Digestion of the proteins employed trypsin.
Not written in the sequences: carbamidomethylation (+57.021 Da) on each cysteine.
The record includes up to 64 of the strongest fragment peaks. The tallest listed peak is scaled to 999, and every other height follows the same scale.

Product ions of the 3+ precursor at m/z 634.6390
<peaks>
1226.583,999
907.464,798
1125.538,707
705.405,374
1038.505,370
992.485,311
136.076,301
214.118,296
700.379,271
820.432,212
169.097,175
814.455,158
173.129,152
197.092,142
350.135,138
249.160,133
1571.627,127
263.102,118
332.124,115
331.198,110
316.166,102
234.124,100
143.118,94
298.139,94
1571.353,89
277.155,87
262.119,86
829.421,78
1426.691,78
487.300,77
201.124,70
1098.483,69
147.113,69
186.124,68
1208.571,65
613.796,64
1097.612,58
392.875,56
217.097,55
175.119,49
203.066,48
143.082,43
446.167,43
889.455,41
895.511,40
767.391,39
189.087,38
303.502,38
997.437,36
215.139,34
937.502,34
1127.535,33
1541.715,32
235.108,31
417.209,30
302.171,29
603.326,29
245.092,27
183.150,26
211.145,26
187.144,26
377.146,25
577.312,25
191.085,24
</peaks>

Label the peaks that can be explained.
147.113  y1
331.198  y3
487.300  y4
705.405  y6
820.432  y7
907.464  y8
1038.505  y9
1125.538  y10
1226.583  y11
613.796  y11²⁺
1426.691  y13
1541.715  y14
214.118  b2
889.455  y8-H2O
1208.571  y11-H2O
197.092  b2-NH3
186.124  a2
173.129  internal SI-CO
187.144  internal IT-CO
189.087  internal TS
201.124  internal SI
203.066  internal DS
215.139  internal IT
234.124  internal NF-CO
235.108  internal FD-CO
262.119  internal NF
263.102  internal FD
302.171  internal SIT
332.124  internal FDS-H2O
350.135  internal FDS
377.146  internal NFD

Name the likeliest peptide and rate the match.
VNFDSITSMSDAFRPSK [99%]
Apparently also in the isolation window: LYYEPWELR (2+, m/z 634.82): y1 175.119, b2 277.155, y4 603.326, y5 700.379, y6 829.421, y7 992.485